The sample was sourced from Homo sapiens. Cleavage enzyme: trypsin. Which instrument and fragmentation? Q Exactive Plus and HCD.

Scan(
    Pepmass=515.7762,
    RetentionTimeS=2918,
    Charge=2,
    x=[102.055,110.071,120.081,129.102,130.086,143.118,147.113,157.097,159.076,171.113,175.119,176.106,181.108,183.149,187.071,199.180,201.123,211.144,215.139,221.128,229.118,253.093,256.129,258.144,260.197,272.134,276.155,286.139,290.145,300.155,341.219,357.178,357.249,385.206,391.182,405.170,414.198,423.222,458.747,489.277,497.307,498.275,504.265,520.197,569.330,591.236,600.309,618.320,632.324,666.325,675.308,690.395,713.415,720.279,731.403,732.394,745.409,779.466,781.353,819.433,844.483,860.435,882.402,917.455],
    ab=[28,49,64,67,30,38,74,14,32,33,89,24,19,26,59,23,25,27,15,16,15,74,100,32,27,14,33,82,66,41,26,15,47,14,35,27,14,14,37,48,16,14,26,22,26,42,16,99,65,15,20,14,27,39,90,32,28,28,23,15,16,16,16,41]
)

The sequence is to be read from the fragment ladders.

With m/z 515.7762 and charge 2+, the precursor has a neutral mass of 1029.538 Da.

y series | from C-terminus | start H2O + H+ (19.018):
y1 147.113: +128.095 = K
y2 276.155: +129.042 = E
y3 391.182: +115.027 = D
y4 504.265: +113.083 = L/I
y(n) 632.324: +128.059 = perhaps Q, or A + G (order unknown)
y(n) 745.409: +113.085 = L/I
y(n) 860.435: +115.026 = D
y(n) 917.455: +57.020 = G
How far from the last y ion to MH+? 113.09 = L/I

In the b series, reading runs from the N-terminus and begins at a proton (1.007):
b2 171.113: +170.106 = perhaps A + V, or G + L/I (order unknown)
b3 286.139: +115.026 = D

These singly charged ions give only part of the sequence: LGDL{128.059}LDEK. Leu and Ile weigh the same, so both are written L.

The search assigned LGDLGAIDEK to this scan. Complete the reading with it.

GA weighs 128.059, for the gap of 128.059.
Calculated mass 1029.534 Da; observed 1029.538 Da.

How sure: 99%
Identified fragments: 102.055 -> immonium E, 129.102 -> y1-H2O, 130.086 -> y1-NH3, 143.118 -> a2, 147.113 -> y1, 171.113 -> b2, 258.144 -> a3, 276.155 -> y2, 286.139 -> b3, 300.155 -> int. AID, 357.178 -> int. DLGA, 391.182 -> y3, 504.265 -> y4, 632.324 -> y6, 745.409 -> y7, 860.435 -> y8, 917.455 -> y9
Likely also present: KILDSVGIEADDDR (3+), giving 175.119 -> y1, 290.145 -> y2, 405.170 -> y3, 520.197 -> y4, 591.236 -> y5, 713.415 -> b7, 720.279 -> y6